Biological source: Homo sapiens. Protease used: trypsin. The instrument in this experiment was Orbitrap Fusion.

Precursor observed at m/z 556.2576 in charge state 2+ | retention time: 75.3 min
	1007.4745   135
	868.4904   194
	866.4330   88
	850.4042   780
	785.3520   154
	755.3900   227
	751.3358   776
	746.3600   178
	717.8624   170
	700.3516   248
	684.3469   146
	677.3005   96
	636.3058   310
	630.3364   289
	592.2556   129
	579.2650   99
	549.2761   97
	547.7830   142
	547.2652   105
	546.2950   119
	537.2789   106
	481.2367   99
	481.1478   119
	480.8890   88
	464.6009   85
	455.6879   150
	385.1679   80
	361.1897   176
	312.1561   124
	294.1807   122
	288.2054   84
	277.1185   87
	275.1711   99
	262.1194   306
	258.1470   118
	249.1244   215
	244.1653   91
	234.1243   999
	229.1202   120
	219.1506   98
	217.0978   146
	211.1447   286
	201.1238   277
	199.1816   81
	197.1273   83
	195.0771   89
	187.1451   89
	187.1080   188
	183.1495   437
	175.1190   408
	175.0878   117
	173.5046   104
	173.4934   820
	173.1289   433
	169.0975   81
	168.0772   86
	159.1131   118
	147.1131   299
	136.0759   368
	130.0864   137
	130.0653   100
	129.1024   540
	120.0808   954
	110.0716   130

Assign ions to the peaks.
147.1131 y1+, 275.1711 y2+, 549.2761 y4+, 636.3058 y5+, 751.3358 y6+, 850.4042 y7+, 262.1194 b2+, 361.1897 b3+, 129.1024 y1-H2O+, 130.0864 y1-NH3+, 258.1470 y2-NH3+, 234.1243 a2+, 547.2652 prec-H2O++, 120.0808 imm. F

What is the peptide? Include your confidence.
{"NFVDSC[Carboxymethyl]LQK": "firm, 99%"}

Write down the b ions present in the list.
b2 and b3.

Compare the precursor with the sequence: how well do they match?
Compared with the calculated m/z (556.2581), the error amounts to -0.8 ppm.